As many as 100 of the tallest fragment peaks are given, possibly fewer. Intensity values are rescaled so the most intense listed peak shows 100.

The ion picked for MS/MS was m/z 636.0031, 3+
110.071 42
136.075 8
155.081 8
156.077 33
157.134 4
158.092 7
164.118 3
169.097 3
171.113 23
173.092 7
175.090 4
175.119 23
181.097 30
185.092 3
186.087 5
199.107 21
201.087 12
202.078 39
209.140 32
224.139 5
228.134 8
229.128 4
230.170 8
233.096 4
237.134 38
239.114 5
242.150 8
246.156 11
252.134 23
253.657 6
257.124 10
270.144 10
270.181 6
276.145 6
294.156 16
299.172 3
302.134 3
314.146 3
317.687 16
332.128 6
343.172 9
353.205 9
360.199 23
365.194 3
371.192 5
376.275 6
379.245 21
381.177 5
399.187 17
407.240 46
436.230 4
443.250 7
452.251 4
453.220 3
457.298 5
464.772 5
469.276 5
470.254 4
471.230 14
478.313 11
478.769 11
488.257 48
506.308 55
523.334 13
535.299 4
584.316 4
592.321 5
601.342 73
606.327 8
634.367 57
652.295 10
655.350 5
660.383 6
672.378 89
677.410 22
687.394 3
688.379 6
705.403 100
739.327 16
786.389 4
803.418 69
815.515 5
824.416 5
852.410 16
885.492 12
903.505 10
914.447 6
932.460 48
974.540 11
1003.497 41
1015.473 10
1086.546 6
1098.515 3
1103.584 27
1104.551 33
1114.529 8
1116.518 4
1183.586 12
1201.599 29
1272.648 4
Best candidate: HVGIVQAPTAEMALQNAR
Chance of being right: 0.99
Molecular formula: C81H136N26O25S
Calculated monoisotopic mass: 1904.9891 Da
Matched intensity: 82%
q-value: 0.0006
Source protein: 1,2-phenylacetyl-CoA epoxidase subunit B (EU348_20030, A0A411DSN4)
Measured neutral mass: 1904.987 Da
Residues whose order the peaks leave open: H1-V2
Ion assignments: {"175.119": "y1", "246.156": "y2", "360.199": "y3", "488.257": "y4", "601.342": "y5", "672.378": "y6", "803.418": "y7", "932.460": "y8", "1003.497": "y9", "1104.551": "y10", "1201.599": "y11", "237.134": "b2", "294.156": "b3", "407.240": "b4", "506.308": "b5", "253.657": "b5 2+", "634.367": "b6", "317.687": "b6 2+", "705.403": "b7", "353.205": "b7 2+", "903.505": "b9", "452.251": "b9 2+", "974.540": "b10", "1103.584": "b11", "158.092": "y1-NH3", "229.128": "y2-NH3", "343.172": "y3-NH3", "471.230": "y4-NH3", "584.316": "y5-NH3", "655.350": "y6-NH3", "786.389": "y7-NH3", "914.447": "y8-H2O", "1183.586": "y11-H2O", "276.145": "b3-H2O", "687.394": "b7-H2O", "688.379": "b7-NH3", "885.492": "b9-H2O", "443.250": "b9-H2O 2+", "478.769": "b10-H2O 2+", "209.140": "a2", "379.245": "a4", "478.313": "a5", "677.410": "a7", "155.081": "internal TA-H2O", "169.097": "internal AP", "171.113": "internal GI", "173.092": "internal TA", "181.097": "internal PT-H2O", "186.087": "internal NA", "199.107": "internal PT", "201.087": "internal AE", "228.134": "internal VQ", "242.150": "internal LQ", "252.134": "internal APT-H2O", "270.144": "internal APT", "270.181": "internal VGI", "299.172": "internal VQA", "302.134": "internal TAE", "314.146": "internal QNA", "332.128": "internal AEM", "399.187": "internal PTAE", "110.071": "immonium H"}

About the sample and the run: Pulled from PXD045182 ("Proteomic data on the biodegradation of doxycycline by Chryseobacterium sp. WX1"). organism=Chryseobacterium sp. P567. Sample conditions: strain: WX1; material: cells; time: 24 h; medium: doxycycline degradation medium. Enzymatic digestion was performed using trypsin. Fragmentation: HCD; instrument: Orbitrap Exploris 480.